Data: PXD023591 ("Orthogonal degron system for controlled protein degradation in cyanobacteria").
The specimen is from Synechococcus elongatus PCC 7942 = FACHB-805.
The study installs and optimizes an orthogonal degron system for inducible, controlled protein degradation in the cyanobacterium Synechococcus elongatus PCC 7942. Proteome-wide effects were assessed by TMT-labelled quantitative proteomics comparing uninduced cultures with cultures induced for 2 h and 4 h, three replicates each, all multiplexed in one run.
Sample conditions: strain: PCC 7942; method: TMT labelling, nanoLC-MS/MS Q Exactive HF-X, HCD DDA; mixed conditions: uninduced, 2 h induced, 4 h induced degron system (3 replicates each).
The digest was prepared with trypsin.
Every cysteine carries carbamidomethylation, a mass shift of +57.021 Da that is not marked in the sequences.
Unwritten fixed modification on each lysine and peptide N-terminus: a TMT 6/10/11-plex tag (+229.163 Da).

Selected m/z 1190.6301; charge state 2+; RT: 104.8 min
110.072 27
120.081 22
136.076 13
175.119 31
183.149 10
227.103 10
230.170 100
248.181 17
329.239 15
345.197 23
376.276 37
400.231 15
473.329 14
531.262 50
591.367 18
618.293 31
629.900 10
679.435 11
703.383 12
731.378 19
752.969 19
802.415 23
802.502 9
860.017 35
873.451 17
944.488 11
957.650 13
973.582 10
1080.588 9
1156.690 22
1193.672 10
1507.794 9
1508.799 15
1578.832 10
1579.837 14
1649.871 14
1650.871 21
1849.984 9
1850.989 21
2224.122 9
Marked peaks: [(175.119, "y1"), (1080.588, "y10"), (1193.672, "y11"), (1507.794, "y14"), (1578.832, "y15"), (1649.871, "y16"), (1849.984, "y18"), (345.197, "b1"), (531.262, "b3"), (618.293, "b4"), (731.378, "b5"), (802.415, "b6"), (873.451, "b7"), (944.488, "b8"), (703.383, "a5"), (120.081, "imm(F)"), (230.170, "cleaved tag"), (1508.799, "y14 M+1"), (1579.837, "y15 M+1"), (1650.871, "y16 M+1")]
Top hit: DADSIAAANELGLVMVFTGTR
Probability: 99%
PTMs: only the fixed ones
Formula: C100[13C]4H171N26[15N]O34S
Mass error: +6.3 ppm
Bond coverage: 10 of 20
Observed mass: 2379.246 Da